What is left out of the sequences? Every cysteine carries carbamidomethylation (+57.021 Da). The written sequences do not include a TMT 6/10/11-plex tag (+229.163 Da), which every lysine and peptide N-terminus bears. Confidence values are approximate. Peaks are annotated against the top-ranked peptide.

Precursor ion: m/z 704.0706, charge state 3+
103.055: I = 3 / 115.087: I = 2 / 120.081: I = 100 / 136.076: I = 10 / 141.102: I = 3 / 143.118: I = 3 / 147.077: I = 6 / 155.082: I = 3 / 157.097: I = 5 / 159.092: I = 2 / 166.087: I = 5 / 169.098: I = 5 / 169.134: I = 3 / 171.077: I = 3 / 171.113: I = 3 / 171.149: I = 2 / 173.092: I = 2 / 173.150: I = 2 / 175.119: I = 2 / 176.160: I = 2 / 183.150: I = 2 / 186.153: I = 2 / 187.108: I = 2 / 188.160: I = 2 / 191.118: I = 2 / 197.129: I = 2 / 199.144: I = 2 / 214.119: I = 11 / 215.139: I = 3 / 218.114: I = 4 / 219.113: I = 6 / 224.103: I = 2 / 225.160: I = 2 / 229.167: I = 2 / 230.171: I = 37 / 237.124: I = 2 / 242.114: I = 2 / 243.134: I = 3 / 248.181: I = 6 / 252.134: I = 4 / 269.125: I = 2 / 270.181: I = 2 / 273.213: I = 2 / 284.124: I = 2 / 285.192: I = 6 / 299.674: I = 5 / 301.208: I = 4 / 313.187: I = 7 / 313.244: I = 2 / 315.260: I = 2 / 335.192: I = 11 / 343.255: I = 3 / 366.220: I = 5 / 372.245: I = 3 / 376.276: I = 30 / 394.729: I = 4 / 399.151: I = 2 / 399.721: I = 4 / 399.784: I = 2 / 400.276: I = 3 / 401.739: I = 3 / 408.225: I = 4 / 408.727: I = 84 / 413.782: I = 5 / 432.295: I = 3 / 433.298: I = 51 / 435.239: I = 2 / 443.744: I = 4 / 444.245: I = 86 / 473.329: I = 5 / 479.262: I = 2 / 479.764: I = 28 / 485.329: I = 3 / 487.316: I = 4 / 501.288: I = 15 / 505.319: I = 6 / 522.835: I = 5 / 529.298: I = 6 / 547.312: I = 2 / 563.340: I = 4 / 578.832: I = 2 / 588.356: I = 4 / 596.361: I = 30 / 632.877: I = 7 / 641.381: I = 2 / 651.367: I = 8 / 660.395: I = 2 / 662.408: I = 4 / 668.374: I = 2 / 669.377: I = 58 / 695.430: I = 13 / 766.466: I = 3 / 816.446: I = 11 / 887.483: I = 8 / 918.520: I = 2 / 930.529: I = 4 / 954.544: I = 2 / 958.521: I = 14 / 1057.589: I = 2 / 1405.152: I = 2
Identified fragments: 376.276 [y(1) +K], 433.298 [y(2) +G], 596.361 [y(3) +Y], 695.430 [y(4) +V], 766.466 [y(5) +A], 954.544 [y(7) +ST], 301.208 [b(1) +A], 372.245 [b(2) +A], 501.288 [b(3) +E], 669.377 [b(5) +PA], 816.446 [b(6) +F], 887.483 [b(7) +A], 958.521 [b(8) +A], 1057.589 [b(9) +V], 651.367 [b(5)-H2O], 273.213 [a(1)], 641.381 [a(5)], 930.529 [a(8)], 141.102 [int. PA-CO], 143.118 [int. AV-CO], 155.082 [int. TA-H2O], 169.098 [int. PA], 171.113 [int. AV], 171.149 [int. VV-CO], 173.092 [int. TA], 187.108 [int. VS], 191.118 [int. AF-CO], 199.144 [int. VV], 219.113 [int. AF], 270.181 [int. AVV], 120.081 [immonium F], 136.076 [immonium Y], 230.171 [tag ion]
Ranking:
  AAEPAFAAVVSTAVYGK, 0.99
PTMs: only the fixed ones
Molecular formula: C92[13C]8H158N20[15N]2O27
Calculated mass: 2109.1876 Da
Error: +1.1 ppm
Intensity explained: 51%
Cleavages seen: 14 of 16
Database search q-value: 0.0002

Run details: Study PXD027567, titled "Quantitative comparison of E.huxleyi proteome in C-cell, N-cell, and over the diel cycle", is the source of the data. Biological source: Emiliania huxleyi. Digestion: trypsin. Fragment spectra were generated by HCD and measured on Q Exactive HF.